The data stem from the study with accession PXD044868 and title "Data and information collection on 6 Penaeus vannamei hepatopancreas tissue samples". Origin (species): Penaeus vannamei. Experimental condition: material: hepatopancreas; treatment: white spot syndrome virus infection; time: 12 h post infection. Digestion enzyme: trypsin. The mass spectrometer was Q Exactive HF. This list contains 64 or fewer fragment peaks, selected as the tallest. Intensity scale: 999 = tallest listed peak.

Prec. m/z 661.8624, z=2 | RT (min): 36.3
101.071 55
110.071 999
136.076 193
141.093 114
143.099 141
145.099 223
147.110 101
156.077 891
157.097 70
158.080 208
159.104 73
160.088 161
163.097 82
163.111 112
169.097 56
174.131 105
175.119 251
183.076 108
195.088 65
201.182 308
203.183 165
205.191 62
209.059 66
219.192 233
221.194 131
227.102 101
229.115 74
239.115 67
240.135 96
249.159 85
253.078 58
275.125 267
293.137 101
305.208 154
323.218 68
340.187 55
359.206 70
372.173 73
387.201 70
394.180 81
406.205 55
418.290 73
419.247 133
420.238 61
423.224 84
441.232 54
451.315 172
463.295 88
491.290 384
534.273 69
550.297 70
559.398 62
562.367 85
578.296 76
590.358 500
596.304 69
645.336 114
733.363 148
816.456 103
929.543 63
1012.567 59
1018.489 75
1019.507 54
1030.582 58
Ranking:
1. (+304.21)-WVPEITHH	99%
Modifications: an iTRAQ 8-plex tag on the N-terminus; Formula: C55[13C]7H91N16[15N]O15; Cleavages seen: 6 of 7; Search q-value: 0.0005; Observed mass: 1321.710 Da; Order not shown by the fragments: P3-E4
Fragment assignments:
mz,ion
156.077,y1
293.137,y2
394.180,y3
733.363,y6
491.290,b1
590.358,b2
816.456,b4
929.543,b5
1030.582,b6
275.125,y2-H2O
1012.567,b6-H2O
463.295,a1
562.367,a2
340.187,internal-PEI
441.232,internal-PEIT
578.296,internal-PEITH
110.071,immonium H